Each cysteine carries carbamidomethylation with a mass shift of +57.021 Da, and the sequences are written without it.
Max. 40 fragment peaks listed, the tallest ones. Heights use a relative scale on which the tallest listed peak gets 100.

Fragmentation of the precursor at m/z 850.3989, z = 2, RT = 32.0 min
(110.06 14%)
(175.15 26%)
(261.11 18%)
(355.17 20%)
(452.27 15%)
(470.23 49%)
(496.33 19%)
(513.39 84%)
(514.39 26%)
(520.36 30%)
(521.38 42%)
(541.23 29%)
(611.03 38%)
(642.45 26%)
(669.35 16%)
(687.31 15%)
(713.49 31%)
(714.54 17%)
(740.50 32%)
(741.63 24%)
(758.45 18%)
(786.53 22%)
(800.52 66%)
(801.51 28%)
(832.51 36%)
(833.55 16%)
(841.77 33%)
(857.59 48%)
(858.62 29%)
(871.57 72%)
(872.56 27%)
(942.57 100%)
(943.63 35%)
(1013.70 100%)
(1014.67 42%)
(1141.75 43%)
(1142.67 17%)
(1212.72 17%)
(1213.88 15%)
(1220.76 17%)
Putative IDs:
1) EGEGDAQAAASAEPLQR - very high, 99%
Formula: C68H110N22O29
Calculated mass: 1698.7809 Da
Intensity explained: 72%
Bond coverage: 10 of 16
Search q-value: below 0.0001
Protein match: ACR, COG2135 domain-containing protein (TGME49_251490, A0A125YTL9)
Stretches of unproven order: E1-D5, P14-Q16
Fragment assignments:
* 175.15 = y1+
* 355.17 = b4-H2O+
* 470.23 = b5-H2O+
* 496.33 = y4-NH3+
* 513.39 = y4+
* 514.39 = y4+ isotope
* 541.23 = b6-H2O+
* 642.45 = y5+
* 669.35 = b7-H2O+
* 687.31 = b7+
* 713.49 = y6+
* 714.54 = y6+ isotope
* 758.45 = b8+
* 800.52 = y7+
* 801.51 = y7+ isotope
* 841.77 = precursor-H2O++
* 871.57 = y8+
* 872.56 = y8+ isotope
* 942.57 = y9+
* 943.63 = y9+ isotope
* 1013.70 = y10+
* 1014.67 = y10+ isotope
* 1141.75 = y11+
* 1142.67 = y11+ isotope
* 1212.72 = y12+
* 1213.88 = y12+ isotope

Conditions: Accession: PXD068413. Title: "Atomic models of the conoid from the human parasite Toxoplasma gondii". The material is from Toxoplasma gondii. For digestion, trypsin was used. Spectra were acquired on Orbitrap Eclipse. Fragments were measured at unit resolution, so match them within 0.5 m/z.